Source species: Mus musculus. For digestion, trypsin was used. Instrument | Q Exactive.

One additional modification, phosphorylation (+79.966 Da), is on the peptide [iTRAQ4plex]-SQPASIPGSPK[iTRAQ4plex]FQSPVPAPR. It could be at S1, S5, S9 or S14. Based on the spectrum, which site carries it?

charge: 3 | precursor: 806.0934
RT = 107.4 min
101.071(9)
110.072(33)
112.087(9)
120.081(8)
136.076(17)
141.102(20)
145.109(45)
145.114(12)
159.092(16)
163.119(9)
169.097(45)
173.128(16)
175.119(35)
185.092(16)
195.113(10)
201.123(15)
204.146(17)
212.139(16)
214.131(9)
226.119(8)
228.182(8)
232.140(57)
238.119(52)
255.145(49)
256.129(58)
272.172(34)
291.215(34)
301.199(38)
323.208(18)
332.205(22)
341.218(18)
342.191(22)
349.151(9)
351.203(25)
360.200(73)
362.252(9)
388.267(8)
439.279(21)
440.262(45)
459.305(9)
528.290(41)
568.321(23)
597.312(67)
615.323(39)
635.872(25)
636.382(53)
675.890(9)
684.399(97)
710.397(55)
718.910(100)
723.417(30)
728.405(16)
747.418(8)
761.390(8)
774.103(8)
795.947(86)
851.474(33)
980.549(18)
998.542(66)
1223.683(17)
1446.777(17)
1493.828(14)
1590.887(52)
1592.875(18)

The fragment evidence, b5 at 615.323 and b6 at 728.405, agrees with S9 but not with S5. The ion evidence from y11^2 at 684.399, y8 at 851.474 and y9 at 998.542 matches a modified S9 and not a modification on S14. b1 at 232.140, b2 at 360.200 and b4 at 528.290 can be matched with the modification on S9, but not with it on S1. The answer is S9, corresponding to [iTRAQ4plex]-SQPASIPGS[Phospho]PK[iTRAQ4plex]FQSPVPAPR.

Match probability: 99%
Peak annotations: 718.910 = y12-H3PO4^2, 684.399 = y11^2, 795.947 = y14-H3PO4^2, 360.200 = b2, 597.312 = b5-H2O, 998.542 = y9, 256.129 = int PAS, 232.140 = b1, 710.397 = b6-H2O, 636.382 = y6, 238.119 = int PAS-H2O, 1590.887 = y14-H3PO4, 255.145 = y2-NH3, 145.109 = cleaved tag, 440.262 = y4, 169.097 = int PA, 528.290 = b4, 615.323 = b5, 175.119 = y1, 272.172 = y2, 851.474 = y8, 723.417 = y7, 635.872 = y10^2, 332.205 = a2, 342.191 = b2-H2O, 141.102 = int PA-CO, 204.146 = a1, 728.405 = b6, 173.128 = int SI-CO, 185.092 = int SP, 201.123 = int SI, 1493.828 = y13-H3PO4, 112.087 = imm. R-NH3, 101.071 = imm. Q, 675.890 = y11-NH3^2, 747.418 = y13-H3PO4^2, 120.081 = imm. F, 226.119 = int QP